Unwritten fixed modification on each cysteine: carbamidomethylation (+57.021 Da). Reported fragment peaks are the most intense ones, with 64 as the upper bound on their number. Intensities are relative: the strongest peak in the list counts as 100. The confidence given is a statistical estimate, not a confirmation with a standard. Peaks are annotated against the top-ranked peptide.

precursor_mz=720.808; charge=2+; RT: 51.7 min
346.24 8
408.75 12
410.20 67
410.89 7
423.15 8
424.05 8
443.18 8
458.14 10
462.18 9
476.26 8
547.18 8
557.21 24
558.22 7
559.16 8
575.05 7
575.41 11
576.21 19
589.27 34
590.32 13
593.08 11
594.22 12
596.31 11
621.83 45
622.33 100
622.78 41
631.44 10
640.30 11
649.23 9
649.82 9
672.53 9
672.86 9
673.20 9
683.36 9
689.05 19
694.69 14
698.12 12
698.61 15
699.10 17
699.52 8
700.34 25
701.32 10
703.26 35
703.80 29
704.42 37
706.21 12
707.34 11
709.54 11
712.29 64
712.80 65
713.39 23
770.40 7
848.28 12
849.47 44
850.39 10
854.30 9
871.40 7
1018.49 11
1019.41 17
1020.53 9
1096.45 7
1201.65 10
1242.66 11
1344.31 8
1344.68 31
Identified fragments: {"346.24": "y3 +NGR", "589.27": "y5 +NE", "848.28": "y7 +MQ", "1018.49": "y9 +GL", "423.15": "b4", "593.08": "b6 +GL", "458.14": "y4-NH3", "700.34": "y6-NH3", "462.18": "b5-H2O", "575.05": "b6-H2O", "706.21": "b7-H2O", "712.29": "parent-H2O^2", "590.32": "y5 iso1", "701.32": "y6-NH3 iso1"}
Ranked matches:
1. GSYDGLMQNENGR: 90%
Mods: none; Matched intensity: 20%; Protein: Bile salt export pump (AB1Y20_022868, A0AB34JDX3); Position in protein: 667-679; Order taken from the database: G1-D4, G5-L6, M7-Q8, N9-E10, N11-R13

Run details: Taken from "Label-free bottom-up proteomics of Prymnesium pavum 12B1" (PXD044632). Sample organism: Prymnesium parvum. Recorded for this sample: strain: 12B1; material: lyophilized cell pellet; extract: tryptic peptides (urea/SDS lysate). Peptides were generated by digestion with trypsin. MS2 spectra: CID, acquired on Orbitrap Fusion. Fragments were measured at unit resolution, so match them within 0.5 m/z.